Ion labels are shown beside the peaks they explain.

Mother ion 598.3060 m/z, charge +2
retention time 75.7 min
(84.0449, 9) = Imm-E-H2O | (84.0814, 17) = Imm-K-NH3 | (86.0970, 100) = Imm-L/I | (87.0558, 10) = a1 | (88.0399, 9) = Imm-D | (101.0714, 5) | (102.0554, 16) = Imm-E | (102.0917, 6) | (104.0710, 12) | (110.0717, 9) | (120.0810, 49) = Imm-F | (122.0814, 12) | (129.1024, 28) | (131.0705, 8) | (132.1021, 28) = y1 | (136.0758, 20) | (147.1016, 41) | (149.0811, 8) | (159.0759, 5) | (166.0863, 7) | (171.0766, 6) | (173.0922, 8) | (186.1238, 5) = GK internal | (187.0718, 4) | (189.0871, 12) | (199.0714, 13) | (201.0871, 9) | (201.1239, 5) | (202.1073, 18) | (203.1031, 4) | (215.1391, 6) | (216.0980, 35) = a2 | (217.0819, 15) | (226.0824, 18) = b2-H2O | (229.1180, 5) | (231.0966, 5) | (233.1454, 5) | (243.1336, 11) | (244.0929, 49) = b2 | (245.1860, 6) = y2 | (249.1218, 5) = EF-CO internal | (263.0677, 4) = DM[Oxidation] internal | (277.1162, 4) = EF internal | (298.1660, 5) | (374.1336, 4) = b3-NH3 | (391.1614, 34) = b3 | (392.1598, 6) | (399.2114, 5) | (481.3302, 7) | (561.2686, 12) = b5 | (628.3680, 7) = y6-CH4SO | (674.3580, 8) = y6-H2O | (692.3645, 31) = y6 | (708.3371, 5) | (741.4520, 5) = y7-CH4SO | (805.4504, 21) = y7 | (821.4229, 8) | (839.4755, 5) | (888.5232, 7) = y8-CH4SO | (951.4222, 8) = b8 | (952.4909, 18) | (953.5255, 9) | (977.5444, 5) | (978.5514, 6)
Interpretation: NEFLGKDM[Oxidation]LI
Est. probability: 99%
Other possibilities: nothing close
Elemental formula: C53H86N12O17S | Calculated monoisotopic mass: 1194.5955 Da | Precursor error: +1.7 ppm | Intensity explained: 58% | Observed mass: 1194.597 Da | Order not fixed by the main ion series: N1-E2, K6-M8

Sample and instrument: Material from Homo sapiens was analysed. Recorded for this sample: strain: HMy2.C1R transfected with HLA-B*40:02; material: B lymphoblastoid cells; extract: HLA class I-bound peptides (W6/32 immunoaffinity, acid elution). Protease treatment was omitted before the peptides were measured. Instrument and fragmentation method: Q Exactive, HCD.